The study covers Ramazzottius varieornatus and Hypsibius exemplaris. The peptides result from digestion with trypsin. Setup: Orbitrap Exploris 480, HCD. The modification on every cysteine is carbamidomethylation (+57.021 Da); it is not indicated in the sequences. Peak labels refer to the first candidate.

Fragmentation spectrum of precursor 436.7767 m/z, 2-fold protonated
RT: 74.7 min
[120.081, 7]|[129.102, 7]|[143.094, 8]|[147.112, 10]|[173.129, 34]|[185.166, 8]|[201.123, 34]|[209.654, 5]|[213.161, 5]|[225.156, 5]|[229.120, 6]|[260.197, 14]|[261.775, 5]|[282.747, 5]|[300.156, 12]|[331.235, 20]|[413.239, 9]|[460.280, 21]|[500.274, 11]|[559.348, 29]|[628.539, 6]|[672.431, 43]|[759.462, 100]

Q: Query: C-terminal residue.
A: K, that is, lysine.

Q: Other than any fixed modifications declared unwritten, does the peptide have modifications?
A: None to report.

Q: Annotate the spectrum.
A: y1-H2O (129.102); y1 (147.112); a2 (173.129); internal LV-CO (185.166); b2 (201.123); internal LV (213.161); internal VE (229.120); y2 (260.197); internal VEA (300.156); y3 (331.235); internal LVEA (413.239); y4 (460.280); y5 (559.348); y6 (672.431); y7 (759.462)

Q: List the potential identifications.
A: {"ISLVEALK": "99%"}

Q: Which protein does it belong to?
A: Hepatocyte growth factor-regulated tyrosine kinase substrate (RvY_07301-1, A0A1D1VB38, Ramazzottius varieornatus), residues 224 to 231.

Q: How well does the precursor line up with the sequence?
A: The calculated m/z comes out at 436.7762, for an error of +1.1 ppm.

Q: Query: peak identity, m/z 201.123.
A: At m/z 201.123 the ion is b2, which denotes the first 2 residues (IS), charge 1+.

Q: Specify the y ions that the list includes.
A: y1, y2, y3, y4, y5, y6 and y7.